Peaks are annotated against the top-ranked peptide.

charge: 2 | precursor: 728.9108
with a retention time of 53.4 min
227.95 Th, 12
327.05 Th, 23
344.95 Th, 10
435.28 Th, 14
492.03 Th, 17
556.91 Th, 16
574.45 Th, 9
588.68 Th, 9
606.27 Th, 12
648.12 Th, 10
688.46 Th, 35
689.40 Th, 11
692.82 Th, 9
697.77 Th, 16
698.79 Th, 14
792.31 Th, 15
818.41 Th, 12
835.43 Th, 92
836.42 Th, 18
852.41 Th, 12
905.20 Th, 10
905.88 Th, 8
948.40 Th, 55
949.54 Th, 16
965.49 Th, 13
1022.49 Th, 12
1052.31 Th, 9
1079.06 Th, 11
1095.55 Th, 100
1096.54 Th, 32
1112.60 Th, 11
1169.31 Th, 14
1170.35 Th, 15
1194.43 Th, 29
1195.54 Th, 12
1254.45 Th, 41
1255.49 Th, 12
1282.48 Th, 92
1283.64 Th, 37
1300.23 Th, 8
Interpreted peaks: y(3) (435.28) | y(6) (852.41) | y(7) (965.49) | y(8) (1112.60) | y(8)^2 (556.91) | y(9)^2 (606.27) | b(3) (344.95) | b(4) (492.03) | b(8) (1022.49) | b(9) (1169.31) | b(10) (1282.48) | y(6)-NH3 (835.43) | y(8)-NH3 (1095.55) | b(2)-H2O (227.95) | b(3)-H2O (327.05) | y(6)-NH3 iso1 (836.42) | y(8)-NH3 iso1 (1096.54) | b(10) iso1 (1283.64)
Peptide: (cam)-STVFLFNRFIR (likely, 70%); other (long shot, 30%)

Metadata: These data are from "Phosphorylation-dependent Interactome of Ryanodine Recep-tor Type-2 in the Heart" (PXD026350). Derived from Mus musculus. Conditions of this sample: material: heart ventricle lysate. The protein sample was treated with trypsin for digestion. Fragmentation was carried out by CID, with LTQ Orbitrap Discovery as the instrument. Fragment m/z values are accurate only to about 0.5.